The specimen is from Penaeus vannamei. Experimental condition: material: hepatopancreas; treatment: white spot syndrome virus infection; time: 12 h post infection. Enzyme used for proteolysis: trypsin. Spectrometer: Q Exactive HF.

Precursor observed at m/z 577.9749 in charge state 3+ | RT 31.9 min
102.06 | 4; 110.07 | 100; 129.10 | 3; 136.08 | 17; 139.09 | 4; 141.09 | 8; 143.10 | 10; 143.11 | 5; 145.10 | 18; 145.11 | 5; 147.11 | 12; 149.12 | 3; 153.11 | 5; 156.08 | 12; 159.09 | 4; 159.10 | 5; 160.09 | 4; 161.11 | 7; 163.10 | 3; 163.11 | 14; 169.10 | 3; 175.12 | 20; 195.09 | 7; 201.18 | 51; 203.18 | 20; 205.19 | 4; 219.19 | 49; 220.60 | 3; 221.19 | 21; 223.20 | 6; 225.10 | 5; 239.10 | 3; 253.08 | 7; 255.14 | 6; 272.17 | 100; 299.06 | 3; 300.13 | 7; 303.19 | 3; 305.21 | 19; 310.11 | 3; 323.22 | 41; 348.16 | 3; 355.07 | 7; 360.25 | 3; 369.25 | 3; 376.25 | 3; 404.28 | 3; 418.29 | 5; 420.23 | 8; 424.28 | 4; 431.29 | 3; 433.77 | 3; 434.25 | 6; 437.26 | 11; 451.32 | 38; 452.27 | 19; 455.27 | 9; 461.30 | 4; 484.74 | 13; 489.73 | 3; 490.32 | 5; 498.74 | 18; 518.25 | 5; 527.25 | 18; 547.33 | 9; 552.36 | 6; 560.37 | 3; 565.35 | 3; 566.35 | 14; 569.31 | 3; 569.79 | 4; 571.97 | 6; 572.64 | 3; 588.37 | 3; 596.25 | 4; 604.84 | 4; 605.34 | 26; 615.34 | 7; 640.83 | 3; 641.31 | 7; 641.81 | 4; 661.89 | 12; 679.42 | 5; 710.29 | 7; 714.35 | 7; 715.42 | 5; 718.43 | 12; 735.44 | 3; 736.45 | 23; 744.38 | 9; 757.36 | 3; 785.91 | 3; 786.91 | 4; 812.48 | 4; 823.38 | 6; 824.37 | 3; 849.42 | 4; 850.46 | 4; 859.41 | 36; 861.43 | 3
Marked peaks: 102.06 [imm E] | 110.07 [imm H] | 136.08 [imm Y] | 424.28 [a(1)] | 437.26 [y(5)++] | 451.32 [y(1)] | 452.27 [b(1)] | 489.73 [b(5)-H2O++] | 498.74 [b(5)++] | 518.25 [b(6)-H2O++] | 527.25 [b(6)++] | 566.35 [y(2)] | 571.97 [p-H2O+++] | 615.34 [b(2)] | 640.83 [y(8)++] | 641.31 [b(8)++] | 679.42 [y(3)] | 718.43 [y(4)-H2O] | 736.45 [y(4)] | 744.38 [b(3)] | 859.41 [b(4)]
Peptide matches:
  [+304.2054]-FYEDHGLDK[+304.2054] (near certain)
Explained intensity: 33%
Bond coverage: 8 of 8
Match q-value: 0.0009
Species: Penaeus vannamei
Precursor neutral mass: 1730.903 Da
Residues the ladder does not order: none